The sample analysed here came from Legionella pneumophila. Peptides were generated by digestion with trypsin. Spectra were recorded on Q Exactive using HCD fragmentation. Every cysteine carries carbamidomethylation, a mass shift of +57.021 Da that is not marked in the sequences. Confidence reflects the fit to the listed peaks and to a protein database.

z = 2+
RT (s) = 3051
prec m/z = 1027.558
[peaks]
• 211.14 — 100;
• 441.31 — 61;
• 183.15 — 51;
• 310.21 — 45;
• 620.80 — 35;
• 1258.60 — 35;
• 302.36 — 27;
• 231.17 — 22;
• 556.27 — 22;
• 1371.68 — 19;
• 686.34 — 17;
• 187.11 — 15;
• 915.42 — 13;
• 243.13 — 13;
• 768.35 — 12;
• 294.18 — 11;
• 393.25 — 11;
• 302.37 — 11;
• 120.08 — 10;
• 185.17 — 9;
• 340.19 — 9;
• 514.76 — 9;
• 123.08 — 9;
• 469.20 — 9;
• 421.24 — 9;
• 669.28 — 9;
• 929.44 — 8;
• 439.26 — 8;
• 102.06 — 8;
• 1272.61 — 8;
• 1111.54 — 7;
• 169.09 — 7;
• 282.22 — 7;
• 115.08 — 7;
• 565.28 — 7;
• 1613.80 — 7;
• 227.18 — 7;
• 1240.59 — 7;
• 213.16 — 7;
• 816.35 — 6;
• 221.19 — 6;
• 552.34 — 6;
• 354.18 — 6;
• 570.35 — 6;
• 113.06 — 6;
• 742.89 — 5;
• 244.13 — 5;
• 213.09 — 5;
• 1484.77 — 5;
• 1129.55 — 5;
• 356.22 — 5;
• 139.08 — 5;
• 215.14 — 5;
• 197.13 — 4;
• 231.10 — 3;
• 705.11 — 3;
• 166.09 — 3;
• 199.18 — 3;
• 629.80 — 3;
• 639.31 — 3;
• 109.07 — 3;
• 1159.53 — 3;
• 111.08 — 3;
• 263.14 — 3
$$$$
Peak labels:
y2 +VL 231.17
y4 +PL 441.31
y5 +E 570.35
b2 +VP 197.13
b6 639.31
b7 +E 768.35
b8 +F 915.42
b10 +LT 1129.55
b11 +E 1258.60
b12 +I 1371.68
b13 +I 1484.77
b14 +E 1613.80
y2-H2O 213.16
y5-H2O 552.34
b10-H2O 1111.54
b11-H2O 1240.59
int(PLV) 310.21
int(IEP) 340.19
int(PQQ) 354.18
int(EII) 356.22
int(EPLV) 439.26
int(PQQD) 469.20
int(PQQDAE) 669.28
E immonium 102.06
F immonium 120.08
Putative IDs: {"VPQQDAEFLTEIIEPLVL": "about even", "VPQQDAEFLTEIIEPLVI": "about even"}
The I/L forms fit the peaks equally well.